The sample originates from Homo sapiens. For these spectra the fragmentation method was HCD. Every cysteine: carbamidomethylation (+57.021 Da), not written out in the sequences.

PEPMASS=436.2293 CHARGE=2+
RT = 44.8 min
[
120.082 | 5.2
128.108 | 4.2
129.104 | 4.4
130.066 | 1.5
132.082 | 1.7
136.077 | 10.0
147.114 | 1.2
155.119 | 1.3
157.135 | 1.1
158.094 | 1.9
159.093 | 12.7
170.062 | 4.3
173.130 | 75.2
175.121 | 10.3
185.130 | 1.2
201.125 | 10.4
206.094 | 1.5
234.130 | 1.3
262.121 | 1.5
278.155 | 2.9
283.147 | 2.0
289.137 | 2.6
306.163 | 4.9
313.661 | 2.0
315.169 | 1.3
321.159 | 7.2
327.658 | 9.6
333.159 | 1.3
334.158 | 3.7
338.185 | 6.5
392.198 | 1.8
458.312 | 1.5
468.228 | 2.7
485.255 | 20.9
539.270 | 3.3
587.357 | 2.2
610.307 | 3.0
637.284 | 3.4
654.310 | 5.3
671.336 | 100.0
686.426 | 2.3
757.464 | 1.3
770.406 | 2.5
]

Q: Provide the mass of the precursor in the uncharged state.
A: Applying (m/z − 1.00728) × 2 yields 870.444 Da.

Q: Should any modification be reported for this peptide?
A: No modifications to list.

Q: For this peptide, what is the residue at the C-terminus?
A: R, arginine.

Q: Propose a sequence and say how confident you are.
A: TVWFYR - near certain, 99%

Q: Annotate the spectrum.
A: y1+ +R 175.121, y2+ +Y 338.185, y3+ +F 485.255, y4+ +W 671.336, y5+ +V 770.406, b2+ +TV 201.125, y1-NH3+ 158.094, y2-NH3+ 321.159, y3-NH3+ 468.228, y4-NH3+ 654.310, y4-NH3++ 327.658, a2+ 173.130, int WF-CO 306.163, int WF 334.158, imm F 120.082, imm Y 136.077, imm W 159.093